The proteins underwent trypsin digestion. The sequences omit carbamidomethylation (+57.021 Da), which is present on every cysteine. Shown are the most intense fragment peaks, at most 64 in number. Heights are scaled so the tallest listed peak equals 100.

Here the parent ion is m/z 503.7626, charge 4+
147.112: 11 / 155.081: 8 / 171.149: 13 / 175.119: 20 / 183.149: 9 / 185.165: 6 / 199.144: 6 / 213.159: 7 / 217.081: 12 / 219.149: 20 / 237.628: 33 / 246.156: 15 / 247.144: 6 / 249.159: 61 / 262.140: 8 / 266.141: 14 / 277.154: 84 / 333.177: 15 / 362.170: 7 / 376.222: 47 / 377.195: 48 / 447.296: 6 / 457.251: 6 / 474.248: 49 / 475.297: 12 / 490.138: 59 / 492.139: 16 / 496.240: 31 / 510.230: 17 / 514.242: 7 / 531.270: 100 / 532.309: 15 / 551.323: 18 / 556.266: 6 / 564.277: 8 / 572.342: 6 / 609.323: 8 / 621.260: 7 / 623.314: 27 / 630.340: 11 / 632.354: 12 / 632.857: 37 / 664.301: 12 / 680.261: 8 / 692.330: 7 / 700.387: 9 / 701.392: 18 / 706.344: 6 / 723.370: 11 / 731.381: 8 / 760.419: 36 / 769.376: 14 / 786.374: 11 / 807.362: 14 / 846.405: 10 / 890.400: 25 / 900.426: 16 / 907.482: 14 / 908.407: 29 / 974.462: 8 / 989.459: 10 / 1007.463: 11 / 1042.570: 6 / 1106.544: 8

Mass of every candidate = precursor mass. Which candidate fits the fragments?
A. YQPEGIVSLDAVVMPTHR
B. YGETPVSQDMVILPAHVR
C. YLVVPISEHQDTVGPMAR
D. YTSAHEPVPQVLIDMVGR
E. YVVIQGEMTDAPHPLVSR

C, i.e. YLVVPISEHQDTVGPMAR.

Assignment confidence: confident
Fragment ions: 155.081 internal GP | 171.149 internal VV-28 | 175.119 y1 | 185.165 internal LV-28 | 199.144 internal VV | 213.159 internal LV | 217.081 internal SE | 237.628 y4^2+ | 246.156 y2 | 249.159 a2 | 266.141 y5^2+ | 277.154 b2 | 376.222 b3 | 377.195 y3 | 447.296 a4 | 474.248 y4 | 475.297 b4 | 514.242 y5-17 | 531.270 y5 | 556.266 y10^2+ | 564.277 internal PISEH | 572.342 b5 | 630.340 y6 | 664.301 y12^2+ | 692.330 internal PISEHQ | 731.381 y7 | 769.376 y14^2+ | 846.405 y8 | 974.462 y9